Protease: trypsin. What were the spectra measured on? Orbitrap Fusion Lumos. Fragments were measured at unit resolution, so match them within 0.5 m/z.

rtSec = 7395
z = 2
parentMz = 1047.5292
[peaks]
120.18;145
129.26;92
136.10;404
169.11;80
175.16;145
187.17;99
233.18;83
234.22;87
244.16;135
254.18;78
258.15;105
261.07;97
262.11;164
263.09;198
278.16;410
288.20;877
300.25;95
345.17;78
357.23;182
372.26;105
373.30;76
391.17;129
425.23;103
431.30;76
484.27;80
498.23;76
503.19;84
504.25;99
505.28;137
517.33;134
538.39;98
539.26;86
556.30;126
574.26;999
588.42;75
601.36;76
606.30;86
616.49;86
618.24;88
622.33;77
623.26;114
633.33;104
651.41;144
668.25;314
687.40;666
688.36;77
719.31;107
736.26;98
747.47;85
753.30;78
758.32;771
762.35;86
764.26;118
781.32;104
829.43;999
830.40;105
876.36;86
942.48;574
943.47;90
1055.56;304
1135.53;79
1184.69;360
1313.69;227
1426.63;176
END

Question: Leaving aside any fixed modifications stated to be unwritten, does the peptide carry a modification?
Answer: Modifications to report: none.

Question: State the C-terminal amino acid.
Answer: R = arginine.

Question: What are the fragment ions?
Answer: 175.16: y(1) +R | 288.20: y(2) +I | 517.33: y(5) +GGD | 574.26: y(6) +G | 687.40: y(7) +I | 758.32: y(8) +A | 829.43: y(9) +A | 942.48: y(10) +L | 1055.56: y(11) +L | 1184.69: y(12) +E | 1313.69: y(13) +E | 1426.63: y(14) +L | 278.16: b(2) +YN | 425.23: b(3) +F | 668.25: b(5) +NE | 781.32: b(6) +L | 556.30: y(6)-18 | 261.07: b(2)-17 | 764.26: b(6)-17 | 1135.53: b(9)-17 | 753.30: a(6) | 120.18: imm F | 688.36: y(7) iso1 | 830.40: y(9) iso1 | 943.47: y(10) iso1

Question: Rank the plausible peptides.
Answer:
- YNFNELEELLAAIGGGDIR, probability 99%

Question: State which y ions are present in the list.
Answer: y1, y2, y5, y6, y7, y8, y9, y10, y11, y12, y13 and y14.

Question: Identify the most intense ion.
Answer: You are looking at y(6) at m/z 574.26, which corresponds to the last 6 residues (GGGDIR), charge 1+.

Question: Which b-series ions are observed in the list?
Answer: b2, b3, b5 and b6.

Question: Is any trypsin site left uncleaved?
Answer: Zero.